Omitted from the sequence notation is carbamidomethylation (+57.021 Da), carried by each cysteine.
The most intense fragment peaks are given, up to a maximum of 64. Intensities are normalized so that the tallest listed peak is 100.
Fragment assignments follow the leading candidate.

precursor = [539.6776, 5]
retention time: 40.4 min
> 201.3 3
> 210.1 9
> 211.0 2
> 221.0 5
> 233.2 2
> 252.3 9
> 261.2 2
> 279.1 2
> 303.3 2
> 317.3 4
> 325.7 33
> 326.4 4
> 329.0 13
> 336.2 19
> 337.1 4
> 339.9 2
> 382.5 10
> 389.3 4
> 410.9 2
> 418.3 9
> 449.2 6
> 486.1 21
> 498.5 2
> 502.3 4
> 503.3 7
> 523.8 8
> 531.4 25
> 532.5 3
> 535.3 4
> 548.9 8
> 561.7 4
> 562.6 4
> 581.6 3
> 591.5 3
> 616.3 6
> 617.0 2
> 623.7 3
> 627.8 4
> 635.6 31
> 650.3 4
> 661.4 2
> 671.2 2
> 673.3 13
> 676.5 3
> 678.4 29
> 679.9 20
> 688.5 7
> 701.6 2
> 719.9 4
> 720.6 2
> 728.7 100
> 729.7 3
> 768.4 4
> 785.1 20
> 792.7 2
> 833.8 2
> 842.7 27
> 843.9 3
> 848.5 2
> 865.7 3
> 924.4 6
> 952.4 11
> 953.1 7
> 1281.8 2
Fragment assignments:
mz,ion
389.3,y3+
502.3,y4+
688.5,y5+
548.9,y8++
679.9,y10++
728.7,y11++
486.1,y11+++
785.1,y12++
523.8,y12+++
842.7,y13++
952.4,y15++
635.6,y15+++
673.3,y16+++
418.3,b3+
210.1,b3++
531.4,b4+
678.4,b5+
339.9,b5++
848.5,b7+
532.5,b4+ M+1
Top candidate: FRNLFLGYDLPFDRHDWIVDR
Conf.: high, 99%
Calculated mass: 2693.3503 Da | Explained intensity: 63% | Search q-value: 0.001 | Taxon: Caenorhabditis elegans

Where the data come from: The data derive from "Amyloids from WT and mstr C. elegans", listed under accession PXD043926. The sample comes from Caenorhabditis elegans. Conditions of this sample: strain: N2; genotype: wild type; material: whole worms; time: young adult; extract: amyloid enrichment (water-recovered, NaCl-precipitated insoluble fraction). The digestion used trypsin. The fragmentation method was HCD, and the measurements were made on Orbitrap Fusion Lumos. Expect fragment mass errors of up to 0.5 m/z.